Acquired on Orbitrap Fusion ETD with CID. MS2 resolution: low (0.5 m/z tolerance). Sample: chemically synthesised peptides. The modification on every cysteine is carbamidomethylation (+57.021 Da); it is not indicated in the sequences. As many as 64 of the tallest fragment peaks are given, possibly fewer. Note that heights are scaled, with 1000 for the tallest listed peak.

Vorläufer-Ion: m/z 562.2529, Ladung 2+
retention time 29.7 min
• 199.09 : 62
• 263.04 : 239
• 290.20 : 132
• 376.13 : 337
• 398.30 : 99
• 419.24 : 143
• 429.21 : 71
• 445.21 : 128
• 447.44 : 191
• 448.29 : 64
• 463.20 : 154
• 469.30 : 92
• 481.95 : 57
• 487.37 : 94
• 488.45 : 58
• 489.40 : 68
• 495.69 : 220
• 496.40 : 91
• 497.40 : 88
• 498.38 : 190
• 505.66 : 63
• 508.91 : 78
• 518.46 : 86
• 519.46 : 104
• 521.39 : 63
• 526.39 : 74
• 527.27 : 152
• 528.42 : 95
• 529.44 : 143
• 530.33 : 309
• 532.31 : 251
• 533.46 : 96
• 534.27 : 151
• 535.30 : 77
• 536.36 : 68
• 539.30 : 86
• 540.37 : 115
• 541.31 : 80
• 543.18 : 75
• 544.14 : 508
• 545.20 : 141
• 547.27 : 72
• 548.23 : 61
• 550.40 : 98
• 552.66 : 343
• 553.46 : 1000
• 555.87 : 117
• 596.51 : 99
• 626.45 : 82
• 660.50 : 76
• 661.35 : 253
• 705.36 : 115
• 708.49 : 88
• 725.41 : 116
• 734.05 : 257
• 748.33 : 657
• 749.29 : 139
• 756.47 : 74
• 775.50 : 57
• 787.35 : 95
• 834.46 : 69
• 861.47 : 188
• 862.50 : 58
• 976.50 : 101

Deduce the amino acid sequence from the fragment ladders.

For the precursor at m/z 562.2529 in charge state 2+, the neutral mass is 1122.491 Da.

Here is the y series, read from the C-terminus and starting from water plus a proton (19.018):
y2 290.20: +271.18 = a gap, perhaps D + R
y3 419.24: +129.04 = E
y4 532.31: +113.07 = L/I
y5 661.35: +129.04 = E
y6 748.33: +86.98 = S
y7 861.47: +113.14 = L/I
y8 976.50: +115.03 = D
MH+ exceeds the last y ion by 147.00, corresponding to a gap consistent with F, or M(+15.99)

b series read N-terminus first; origin at a proton (1.007):
b2 263.04: +262.03 = a gap, perhaps D + F, or D + M(+15.99), or M + M, or V + Y
b3 376.13: +113.09 = L/I
b4 463.20: +87.07 = S
b6 705.36: +242.16 = a gap, perhaps E + L/I, or K/Q + N
b7 834.46: +129.10 = E
From the last b ion to the whole peptide (MH+, less water): 271.03 = a gap, perhaps D + R

From these steps alone: [gap 147.00]DLSELE[gap 271.18]. L stands for leucine or isoleucine, which have the same mass.

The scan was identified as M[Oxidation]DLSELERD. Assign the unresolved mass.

- M[Oxidation]: calculated 147.035, observed 147.00
- RD: calculated 271.128, observed 271.18
Peptide mass: 1122.486 Da (calculated).

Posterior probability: 0.99
Peaks accounted for:
290.20: y2
419.24: y3
532.31: y4
661.35: y5
748.33: y6
861.47: y7
976.50: y8
263.04: b2
376.13: b3
463.20: b4
705.36: b6
834.46: b7
445.21: b4-18
553.46: precursor-18^2
533.46: y4 M+1
749.29: y6 M+1
862.50: y7 M+1